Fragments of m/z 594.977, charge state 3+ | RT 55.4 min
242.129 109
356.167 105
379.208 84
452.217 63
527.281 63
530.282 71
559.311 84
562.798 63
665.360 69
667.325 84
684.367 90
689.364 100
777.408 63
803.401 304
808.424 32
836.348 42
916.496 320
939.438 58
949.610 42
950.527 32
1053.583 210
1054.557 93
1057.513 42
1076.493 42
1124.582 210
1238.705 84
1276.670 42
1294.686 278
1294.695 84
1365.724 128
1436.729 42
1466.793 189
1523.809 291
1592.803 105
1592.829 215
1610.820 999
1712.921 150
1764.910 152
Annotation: y6 at 689.364, y7 at 803.401, y8 at 916.496, y9++ at 527.281, y10 at 1124.582, y10++ at 562.798, y12 at 1294.686, y13 at 1365.724, y14 at 1466.793, y15 at 1523.809, y16 at 1610.820, y12-H2O at 1276.670, y16-H2O at 1592.803, GLAH internal at 379.208
Putative IDs: {"ATSGTAGLAHLNQTAVDR": 0.99}
Elemental formula: C73H123N25O27
Explained intensity: 61%
Precursor neutral mass: 1781.909 Da
Order taken from the database: A1-T2, G7-L8, Q13-R18

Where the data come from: Source species: Xenopus laevis. The study asks which chromatin-bound and nuclear proteins interact with Polo-like kinase 1 during unperturbed DNA replication in Xenopus egg extracts. Sperm nuclei replicated in extract for 15 or 60 minutes were cross-linked, their chromatin was sheared, and it was immunoprecipitated with anti-Plk1 or pre-immune control serum before shotgun proteomics. Sample details: material: chromatin immunoprecipitate from sperm nuclei replicated in egg extract; extract: formaldehyde cross-linked chromatin immunoprecipitation, in-gel tryptic digest. Peptides were produced with trypsin as the protease. MS/MS acquired on TripleTOF 4600.